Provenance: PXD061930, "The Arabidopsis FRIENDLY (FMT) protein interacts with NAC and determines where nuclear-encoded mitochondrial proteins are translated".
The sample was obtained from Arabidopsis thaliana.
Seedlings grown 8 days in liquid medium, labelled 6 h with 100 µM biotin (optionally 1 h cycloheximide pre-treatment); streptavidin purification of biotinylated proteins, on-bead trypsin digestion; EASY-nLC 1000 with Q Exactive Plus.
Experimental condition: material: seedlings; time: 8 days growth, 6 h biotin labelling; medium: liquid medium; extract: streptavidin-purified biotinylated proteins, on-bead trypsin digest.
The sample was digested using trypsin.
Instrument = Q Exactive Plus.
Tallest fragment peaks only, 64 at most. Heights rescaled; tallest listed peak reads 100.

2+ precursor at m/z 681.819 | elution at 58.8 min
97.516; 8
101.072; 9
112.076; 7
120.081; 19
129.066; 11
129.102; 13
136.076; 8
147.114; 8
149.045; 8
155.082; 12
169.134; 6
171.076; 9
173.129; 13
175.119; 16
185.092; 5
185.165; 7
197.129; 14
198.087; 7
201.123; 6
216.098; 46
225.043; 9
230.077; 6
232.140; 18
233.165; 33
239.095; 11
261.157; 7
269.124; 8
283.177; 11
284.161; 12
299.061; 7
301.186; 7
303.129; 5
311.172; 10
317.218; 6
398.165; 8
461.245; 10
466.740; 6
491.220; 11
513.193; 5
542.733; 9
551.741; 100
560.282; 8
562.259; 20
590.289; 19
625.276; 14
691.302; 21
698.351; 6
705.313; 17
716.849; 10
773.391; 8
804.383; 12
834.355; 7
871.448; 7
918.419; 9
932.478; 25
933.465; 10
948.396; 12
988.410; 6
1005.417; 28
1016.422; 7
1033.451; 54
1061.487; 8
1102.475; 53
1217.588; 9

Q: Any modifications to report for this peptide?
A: None.

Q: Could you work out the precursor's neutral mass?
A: 1361.623 Da, from (m/z − 1.00728) × 2.

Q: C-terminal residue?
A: R (arginine).

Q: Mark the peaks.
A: 175.12 = y1 +R, 461.25 = y4 +ANT, 590.29 = y5 +E, 705.31 = y6 +D, 834.36 = y7 +E, 948.40 = y8 +N, 1005.42 = y9 +G, 1102.48 = y10 +P, 551.74 = y10^2+, 625.28 = y11^2+ +F, 261.16 = b2 +IF, 988.41 = y9-NH3, 542.73 = y10-H2O^2+, 233.17 = a2, 269.12 = internal-PGN, 398.17 = internal-PGNE, 513.19 = internal-PGNED, 120.08 = Imm-F

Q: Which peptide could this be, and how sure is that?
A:
1. IFPGNEDEANTR, 99%
Likely co-fragmented peptide: GASINNLEAGSDGR/2 at m/z 680.83, with 129.07 = b2, 216.10 = b3, 232.14 = y2, 491.22 = y5, 562.26 = y6, 691.30 = y7, 804.38 = y8, 918.42 = y9